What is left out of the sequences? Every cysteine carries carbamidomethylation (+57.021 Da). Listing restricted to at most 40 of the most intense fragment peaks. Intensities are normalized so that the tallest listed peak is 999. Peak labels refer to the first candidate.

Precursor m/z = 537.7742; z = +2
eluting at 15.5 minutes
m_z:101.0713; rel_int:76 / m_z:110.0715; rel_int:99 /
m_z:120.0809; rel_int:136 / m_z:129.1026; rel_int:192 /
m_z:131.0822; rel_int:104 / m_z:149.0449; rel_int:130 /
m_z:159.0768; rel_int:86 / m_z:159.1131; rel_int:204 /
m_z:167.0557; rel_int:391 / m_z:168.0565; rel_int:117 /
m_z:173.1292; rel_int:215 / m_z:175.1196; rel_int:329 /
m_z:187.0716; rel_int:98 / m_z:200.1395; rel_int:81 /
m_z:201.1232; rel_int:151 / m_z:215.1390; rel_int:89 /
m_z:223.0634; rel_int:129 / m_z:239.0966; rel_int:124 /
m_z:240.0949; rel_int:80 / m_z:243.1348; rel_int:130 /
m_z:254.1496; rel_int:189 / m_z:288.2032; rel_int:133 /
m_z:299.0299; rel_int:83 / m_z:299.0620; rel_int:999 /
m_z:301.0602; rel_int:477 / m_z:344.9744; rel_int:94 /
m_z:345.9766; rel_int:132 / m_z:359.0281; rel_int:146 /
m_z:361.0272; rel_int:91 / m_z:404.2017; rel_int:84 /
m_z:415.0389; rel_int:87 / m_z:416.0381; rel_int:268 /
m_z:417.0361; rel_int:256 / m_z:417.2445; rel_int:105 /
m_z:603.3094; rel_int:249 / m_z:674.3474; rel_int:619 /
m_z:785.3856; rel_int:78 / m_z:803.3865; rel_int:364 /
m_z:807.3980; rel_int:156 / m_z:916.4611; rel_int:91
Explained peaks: 175.1196 y(1) | 288.2032 y(2) | 417.2445 y(3) | 603.3094 y(5) | 674.3474 y(6) | 803.3865 y(7) | 916.4611 y(8) | 159.0768 b(2) | 785.3856 y(7)-H2O | 254.1496 b(3)-H2O | 131.0822 a(2)
Best match: ASLEAGEELR (confidence 0.99)
Chemical formula: C44H75N13O18
Calculated mass: 1073.5353 Da
Explained intensity: 31%
Bonds covered: 7 of 9
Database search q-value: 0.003
Taxon: Homo sapiens

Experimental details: Organism: Homo sapiens. Conditions of this sample: strain: THP-1; treatment: pull-down with TFF2-3xFlag bait; extract: Flag co-immunoprecipitation, excised SDS-PAGE band. Digestion: trypsin. Which instrument and fragmentation? Q Exactive HF and HCD.